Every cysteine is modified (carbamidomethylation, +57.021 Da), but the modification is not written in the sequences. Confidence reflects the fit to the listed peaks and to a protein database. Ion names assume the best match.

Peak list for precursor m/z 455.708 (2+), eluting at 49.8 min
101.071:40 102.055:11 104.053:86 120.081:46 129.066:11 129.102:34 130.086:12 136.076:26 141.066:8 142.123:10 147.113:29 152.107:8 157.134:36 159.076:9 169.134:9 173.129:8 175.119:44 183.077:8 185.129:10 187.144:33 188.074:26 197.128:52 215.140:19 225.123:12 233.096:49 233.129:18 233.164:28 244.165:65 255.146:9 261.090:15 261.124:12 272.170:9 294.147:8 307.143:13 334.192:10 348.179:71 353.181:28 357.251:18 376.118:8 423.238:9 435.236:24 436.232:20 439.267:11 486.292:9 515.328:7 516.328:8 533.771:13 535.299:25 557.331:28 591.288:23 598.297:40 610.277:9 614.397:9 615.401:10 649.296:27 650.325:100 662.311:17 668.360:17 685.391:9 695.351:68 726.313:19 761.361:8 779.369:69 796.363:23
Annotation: 102.055 -> imm. E; 104.053 -> imm. M; 120.081 -> imm. F; 175.119 -> y1; 233.096 -> a2; 261.090 -> b2; 376.118 -> b3; 436.232 -> y3; 535.299 -> y4; 650.325 -> y5; 761.361 -> y6-H2O; 779.369 -> y6
Matches:
1. MEDVNFR - 0.99
PTMs: none
Elemental formula: C38H59N11O13S
Theoretical neutral mass: 909.4015 Da
Explained intensity: 31%
Bond coverage: 5 of 6
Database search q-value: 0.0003

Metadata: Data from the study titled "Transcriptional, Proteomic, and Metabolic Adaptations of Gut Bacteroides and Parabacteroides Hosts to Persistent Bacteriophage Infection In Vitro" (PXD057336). The protease here was trypsin. Instrument = Orbitrap Exploris 480; fragmentation = HCD.